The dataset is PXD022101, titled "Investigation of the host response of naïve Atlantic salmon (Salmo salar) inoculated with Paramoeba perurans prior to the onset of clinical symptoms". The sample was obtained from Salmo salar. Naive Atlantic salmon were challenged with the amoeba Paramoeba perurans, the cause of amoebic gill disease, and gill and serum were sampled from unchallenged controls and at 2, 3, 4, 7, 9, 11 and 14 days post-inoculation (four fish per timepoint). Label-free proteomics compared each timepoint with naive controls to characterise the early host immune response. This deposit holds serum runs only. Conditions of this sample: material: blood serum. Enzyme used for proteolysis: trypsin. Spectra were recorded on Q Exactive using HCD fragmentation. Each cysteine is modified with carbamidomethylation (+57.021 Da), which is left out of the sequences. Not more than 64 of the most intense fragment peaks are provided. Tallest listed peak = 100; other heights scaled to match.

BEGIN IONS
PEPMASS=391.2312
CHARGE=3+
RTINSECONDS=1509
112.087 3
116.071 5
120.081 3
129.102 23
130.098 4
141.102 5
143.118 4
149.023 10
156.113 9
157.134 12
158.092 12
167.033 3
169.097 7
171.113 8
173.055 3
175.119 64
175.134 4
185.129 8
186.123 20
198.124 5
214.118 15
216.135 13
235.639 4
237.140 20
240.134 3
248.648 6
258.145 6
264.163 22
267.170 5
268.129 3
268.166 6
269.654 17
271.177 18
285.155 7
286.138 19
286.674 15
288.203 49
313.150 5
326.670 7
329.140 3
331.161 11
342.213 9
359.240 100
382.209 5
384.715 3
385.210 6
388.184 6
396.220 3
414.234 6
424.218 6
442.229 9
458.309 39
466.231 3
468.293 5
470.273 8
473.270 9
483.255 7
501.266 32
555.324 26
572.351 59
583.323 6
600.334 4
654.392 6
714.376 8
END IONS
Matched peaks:
- 175.119: y1
- 288.203: y2
- 359.240: y3
- 458.309: y4
- 572.351: y5
- 216.135: b2
- 331.161: b3
- 388.184: b4
- 501.266: b5
- 600.334: b6
- 714.376: b7
- 158.092: y1-NH3
- 271.177: y2-NH3
- 342.213: y3-NH3
- 555.324: y5-NH3
- 654.392: y6-NH3
- 198.124: b2-H2O
- 313.150: b3-H2O
- 483.255: b5-H2O
- 473.270: a5
- 143.118: internal GL-CO
- 157.134: internal AL-CO
- 171.113: internal GL
- 173.055: internal DG
- 185.129: internal AL
- 186.123: internal VN-CO
- 214.118: internal VN
- 285.155: internal NVA
- 286.138: internal DGL
- 385.210: internal DGLV
- 414.234: internal KDGL
- 112.087: immonium R-NH3
Putative peptide: SKDGLVNVALR
Confidence: 99%
Competing matches: none
Formula: C50H90N16O16
Calculated mass: 1170.6721 Da
Precursor mass error: -0.3 ppm
Cleavages seen: 9 of 10
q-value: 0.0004
Species: Salmo salar
Measured neutral mass: 1170.672 Da
Specificity: one end was not made by the enzyme
Residues the ladder does not order: S1-K2